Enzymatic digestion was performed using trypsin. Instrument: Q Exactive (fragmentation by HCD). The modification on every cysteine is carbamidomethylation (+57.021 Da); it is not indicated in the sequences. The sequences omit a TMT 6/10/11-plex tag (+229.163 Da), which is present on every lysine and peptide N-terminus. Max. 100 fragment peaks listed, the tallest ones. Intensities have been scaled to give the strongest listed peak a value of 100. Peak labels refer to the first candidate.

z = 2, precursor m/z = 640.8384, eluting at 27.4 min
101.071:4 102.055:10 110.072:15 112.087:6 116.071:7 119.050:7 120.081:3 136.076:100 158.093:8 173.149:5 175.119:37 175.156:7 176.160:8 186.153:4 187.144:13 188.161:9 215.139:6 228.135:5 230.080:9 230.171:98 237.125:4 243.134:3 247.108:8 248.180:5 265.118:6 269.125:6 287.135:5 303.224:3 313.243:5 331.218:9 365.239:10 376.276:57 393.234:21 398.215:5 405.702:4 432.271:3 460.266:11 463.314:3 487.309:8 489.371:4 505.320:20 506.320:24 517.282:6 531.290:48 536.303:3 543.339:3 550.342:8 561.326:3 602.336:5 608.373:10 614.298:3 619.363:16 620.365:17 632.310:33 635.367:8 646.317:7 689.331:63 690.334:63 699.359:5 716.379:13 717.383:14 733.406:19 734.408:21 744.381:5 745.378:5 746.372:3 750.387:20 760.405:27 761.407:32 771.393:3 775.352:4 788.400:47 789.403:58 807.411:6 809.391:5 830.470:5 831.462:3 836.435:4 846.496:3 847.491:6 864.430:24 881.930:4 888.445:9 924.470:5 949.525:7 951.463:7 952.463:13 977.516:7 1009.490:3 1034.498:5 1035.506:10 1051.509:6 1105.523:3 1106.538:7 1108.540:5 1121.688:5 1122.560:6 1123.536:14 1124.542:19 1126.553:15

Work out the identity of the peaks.
136.076: immonium Y; 230.171: tag ion; 789.403: b5-H2O; 531.290: y5; 175.119: y1; 506.320: b2; 864.430: b6; 393.234: b1; 750.387: b4; 102.055: immonium E; 365.239: a1; 888.445: y8; 158.093: y1-NH3; 635.367: b3; 646.317: y6; 949.525: a7; 977.516: b7; 112.087: immonium R-NH3; 807.411: b5; 287.135: y2-NH3; 228.135: internal-GGL; 775.352: y7; 836.435: a6

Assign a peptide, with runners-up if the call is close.
  YLEDGGLER	confident

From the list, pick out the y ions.
y1, y5, y6, y7 and y8.

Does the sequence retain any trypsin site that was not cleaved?
No site was missed.